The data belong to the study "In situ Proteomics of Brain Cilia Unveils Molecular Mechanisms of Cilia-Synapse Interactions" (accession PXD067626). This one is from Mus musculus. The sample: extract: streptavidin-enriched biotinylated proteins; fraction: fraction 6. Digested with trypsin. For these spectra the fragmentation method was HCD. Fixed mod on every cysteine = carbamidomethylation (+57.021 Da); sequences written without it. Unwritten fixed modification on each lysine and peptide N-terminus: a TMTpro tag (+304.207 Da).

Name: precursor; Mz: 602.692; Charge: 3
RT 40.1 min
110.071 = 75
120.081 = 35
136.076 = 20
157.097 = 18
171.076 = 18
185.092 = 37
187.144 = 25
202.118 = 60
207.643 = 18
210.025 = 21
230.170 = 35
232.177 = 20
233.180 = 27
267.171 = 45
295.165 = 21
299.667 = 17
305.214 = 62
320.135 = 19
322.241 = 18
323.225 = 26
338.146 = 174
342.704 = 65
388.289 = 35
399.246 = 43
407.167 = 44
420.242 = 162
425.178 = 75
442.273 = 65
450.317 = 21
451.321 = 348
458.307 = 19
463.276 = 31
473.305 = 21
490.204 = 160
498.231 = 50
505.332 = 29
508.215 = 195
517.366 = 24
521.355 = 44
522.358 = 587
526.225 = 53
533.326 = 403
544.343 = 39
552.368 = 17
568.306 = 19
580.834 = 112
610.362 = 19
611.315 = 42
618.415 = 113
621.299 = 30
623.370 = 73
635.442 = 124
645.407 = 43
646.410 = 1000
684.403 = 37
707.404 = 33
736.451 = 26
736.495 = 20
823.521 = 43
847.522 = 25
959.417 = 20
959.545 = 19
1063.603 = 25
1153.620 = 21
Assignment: DLLPSH(ox)STIAK (tentative) or DLLP(ox)SHSTIAK (speculative)
Too few site-determining ions to place the modification firmly.
What each peak is, assuming the first:
110.071 = 75 = Imm-H
120.081 = 35 = unassigned
136.076 = 20 = unassigned
157.097 = 18 = int(PS-CO)
171.076 = 18 = unassigned
185.092 = 37 = int(PS)
187.144 = 25 = unassigned
202.118 = 60 = unassigned
207.643 = 18 = unassigned
210.025 = 21 = unassigned
230.170 = 35 = unassigned
232.177 = 20 = unassigned
233.180 = 27 = unassigned
267.171 = 45 = unassigned
295.165 = 21 = unassigned
299.667 = 17 = unassigned
305.214 = 62 = whole tag
320.135 = 19 = int(PSH(ox)-H2O)
322.241 = 18 = unassigned
323.225 = 26 = unassigned
338.146 = 174 = int(PSH(ox))
342.704 = 65 = unassigned
388.289 = 35 = unassigned
399.246 = 43 = unassigned
407.167 = 44 = unassigned
420.242 = 162 = b1
425.178 = 75 = int(PSH(ox)S)
442.273 = 65 = unassigned
450.317 = 21 = unassigned
451.321 = 348 = y1
458.307 = 19 = unassigned
463.276 = 31 = unassigned
473.305 = 21 = unassigned
490.204 = 160 = unassigned
498.231 = 50 = unassigned
505.332 = 29 = a2
508.215 = 195 = unassigned
517.366 = 24 = unassigned
521.355 = 44 = unassigned
522.358 = 587 = y2
526.225 = 53 = int(PSH(ox)ST)
533.326 = 403 = b2
544.343 = 39 = unassigned
552.368 = 17 = unassigned
568.306 = 19 = unassigned
580.834 = 112 = y8++
610.362 = 19 = unassigned
611.315 = 42 = unassigned
618.415 = 113 = a3
621.299 = 30 = unassigned
623.370 = 73 = unassigned
635.442 = 124 = y3
645.407 = 43 = unassigned
646.410 = 1000 = b3
684.403 = 37 = unassigned
707.404 = 33 = unassigned
736.451 = 26 = unassigned
736.495 = 20 = y4
823.521 = 43 = y5
847.522 = 25 = unassigned
959.417 = 20 = unassigned
959.545 = 19 = y6-NH3
1063.603 = 25 = y7
1153.620 = 21 = b8-H2O